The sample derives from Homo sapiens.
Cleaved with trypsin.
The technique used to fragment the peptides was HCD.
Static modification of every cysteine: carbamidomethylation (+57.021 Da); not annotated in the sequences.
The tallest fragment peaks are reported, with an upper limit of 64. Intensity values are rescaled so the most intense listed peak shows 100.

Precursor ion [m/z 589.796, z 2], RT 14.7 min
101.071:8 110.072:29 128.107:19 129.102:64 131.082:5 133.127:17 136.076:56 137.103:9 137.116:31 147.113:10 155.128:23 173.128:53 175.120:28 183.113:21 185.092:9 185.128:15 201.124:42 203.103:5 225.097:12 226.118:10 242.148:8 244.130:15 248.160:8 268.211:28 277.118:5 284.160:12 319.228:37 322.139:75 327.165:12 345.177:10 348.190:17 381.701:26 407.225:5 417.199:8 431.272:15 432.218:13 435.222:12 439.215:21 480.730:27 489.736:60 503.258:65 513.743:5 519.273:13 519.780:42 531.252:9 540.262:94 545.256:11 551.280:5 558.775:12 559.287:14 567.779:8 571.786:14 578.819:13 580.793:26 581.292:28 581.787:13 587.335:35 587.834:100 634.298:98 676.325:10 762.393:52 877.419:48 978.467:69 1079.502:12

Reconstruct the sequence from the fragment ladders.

With a charge of 2+, the precursor at m/z 589.796 amounts to 1177.577 Da as a neutral molecule.

y series from the C-terminal end, starting value H2O + H+ (19.018):
y1 175.120: +156.102 = R
y3 432.218: +257.098 = maybe A + W, or C(+57.02) + P, or E + Q; order not shown
y4 503.258: +71.040 = A
y5 634.298: +131.040 = M
y6 762.393: +128.095 = K
y7 877.419: +115.026 = D
y8 978.467: +101.048 = T
Mass difference, last y ion to MH+: 200.12 = maybe L/I + S, or T + V; order not shown

b-ion ladder, read starting at the N-terminus, from a single proton (1.007):
b2 201.124: +200.117 = maybe L/I + S, or T + V; order not shown
b4 417.199: +216.075 = maybe D + T, or E + S; order not shown

So far the sequence reads <200.117>TDKMA<257.098>R, with masses in place of the unread parts.

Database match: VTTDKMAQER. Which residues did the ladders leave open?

200.117: VT, 200.116 by calculation
257.098: QE, 257.101 by calculation
Total: 1177.576 Da calculated, 1177.577 Da from the precursor.

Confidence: firm, 99%
Labelled peaks:
y5	634.30
y9 2+	540.26
y8	978.47
y4	503.26
y8 2+	489.74
a2	173.13
y6	762.39
y7	877.42
b2	201.12
precursor-H2O 2+ isotope	581.29
y1	175.12
y8-H2O 2+	480.73
y6 2+	381.70
precursor-H2O 2+	580.79
b2-H2O	183.11
y7 2+	439.22
internal DK	244.13
y3	432.22
internal TDK-H2O	327.17
b3-H2O	284.16
internal TDK	345.18
y9-H2O 2+	531.25
internal TT-H2O	185.09
immonium Q	101.07
b4	417.20
internal TT	203.10